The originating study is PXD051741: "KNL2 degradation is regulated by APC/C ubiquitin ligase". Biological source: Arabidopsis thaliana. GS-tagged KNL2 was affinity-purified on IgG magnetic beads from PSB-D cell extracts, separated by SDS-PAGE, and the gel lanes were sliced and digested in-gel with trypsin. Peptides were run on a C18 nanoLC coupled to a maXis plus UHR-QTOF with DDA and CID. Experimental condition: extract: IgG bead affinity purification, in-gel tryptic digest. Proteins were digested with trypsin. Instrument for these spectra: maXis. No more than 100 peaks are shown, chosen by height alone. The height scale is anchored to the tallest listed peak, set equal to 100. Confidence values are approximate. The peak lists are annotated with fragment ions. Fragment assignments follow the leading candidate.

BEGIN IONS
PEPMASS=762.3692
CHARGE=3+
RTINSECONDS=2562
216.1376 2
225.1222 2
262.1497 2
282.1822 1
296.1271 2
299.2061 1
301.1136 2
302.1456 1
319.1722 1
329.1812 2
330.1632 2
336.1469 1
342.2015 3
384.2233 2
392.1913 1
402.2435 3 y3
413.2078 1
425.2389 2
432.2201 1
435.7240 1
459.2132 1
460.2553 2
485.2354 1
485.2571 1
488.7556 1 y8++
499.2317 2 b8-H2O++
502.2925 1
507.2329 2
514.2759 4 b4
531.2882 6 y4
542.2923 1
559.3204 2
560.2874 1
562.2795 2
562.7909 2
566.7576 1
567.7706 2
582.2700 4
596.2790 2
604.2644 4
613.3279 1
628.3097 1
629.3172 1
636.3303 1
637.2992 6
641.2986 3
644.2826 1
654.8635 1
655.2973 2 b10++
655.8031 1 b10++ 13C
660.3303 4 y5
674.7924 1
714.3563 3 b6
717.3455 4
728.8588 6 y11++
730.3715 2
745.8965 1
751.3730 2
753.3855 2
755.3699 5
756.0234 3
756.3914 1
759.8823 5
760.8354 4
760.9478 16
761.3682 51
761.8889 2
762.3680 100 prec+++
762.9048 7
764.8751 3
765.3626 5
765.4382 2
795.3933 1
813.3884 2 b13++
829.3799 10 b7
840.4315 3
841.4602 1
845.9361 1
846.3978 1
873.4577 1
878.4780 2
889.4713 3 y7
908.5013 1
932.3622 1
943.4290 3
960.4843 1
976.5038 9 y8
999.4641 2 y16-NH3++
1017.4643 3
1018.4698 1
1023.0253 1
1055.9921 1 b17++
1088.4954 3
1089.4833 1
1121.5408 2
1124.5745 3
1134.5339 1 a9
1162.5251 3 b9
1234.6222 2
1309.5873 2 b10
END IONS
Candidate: NRKDAEDWFFSKTEELNR
Probability correct: 99%
Mass error: -0.7 ppm; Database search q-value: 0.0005; Neutral mass: 2284.086 Da; Residues the ladder does not order: N1-D4, A5-E6, W8-F9, K12-T13, L16-N17